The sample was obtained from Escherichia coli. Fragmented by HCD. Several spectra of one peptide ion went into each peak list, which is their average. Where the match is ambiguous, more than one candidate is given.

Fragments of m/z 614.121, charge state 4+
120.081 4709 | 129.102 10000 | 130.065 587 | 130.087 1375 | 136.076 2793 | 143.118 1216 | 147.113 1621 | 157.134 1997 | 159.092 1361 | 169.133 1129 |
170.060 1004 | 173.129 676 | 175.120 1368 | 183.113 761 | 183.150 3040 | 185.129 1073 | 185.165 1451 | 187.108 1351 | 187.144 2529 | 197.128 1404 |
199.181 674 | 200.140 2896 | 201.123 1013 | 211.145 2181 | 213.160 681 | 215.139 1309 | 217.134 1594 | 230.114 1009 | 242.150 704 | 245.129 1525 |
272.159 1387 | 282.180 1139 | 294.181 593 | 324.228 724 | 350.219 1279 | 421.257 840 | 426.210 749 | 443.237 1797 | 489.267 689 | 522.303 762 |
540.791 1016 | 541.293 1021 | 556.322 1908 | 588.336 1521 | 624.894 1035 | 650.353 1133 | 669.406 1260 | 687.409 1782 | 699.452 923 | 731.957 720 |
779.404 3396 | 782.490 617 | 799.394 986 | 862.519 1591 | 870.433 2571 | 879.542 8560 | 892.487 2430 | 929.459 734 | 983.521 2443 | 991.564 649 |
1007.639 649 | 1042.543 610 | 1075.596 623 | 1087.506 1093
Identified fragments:
m/z 230.114: y2
m/z 443.237: y4
m/z 556.322: y5
m/z 669.406: y6
m/z 782.490: y7
m/z 879.542: y8
m/z 1007.639: y9
m/z 624.894: y12++
m/z 731.957: y14++
m/z 213.160: b2
m/z 350.219: b3
m/z 421.257: b4
m/z 522.303: b5
m/z 779.404: b7
m/z 892.487: b8
m/z 991.564: b9
m/z 426.210: y4-NH3
m/z 862.519: y8-NH3
m/z 185.165: a2
m/z 242.150: internal GLA
m/z 272.159: internal TLG
m/z 324.228: internal PIL
Proposed peptide: VLHATQELVTLGLAKPILIGRPN (99%)
Modifications: none
Protein match: NADP-dependent malic enzyme (maeB, P76558)
Protein's organism: Escherichia coli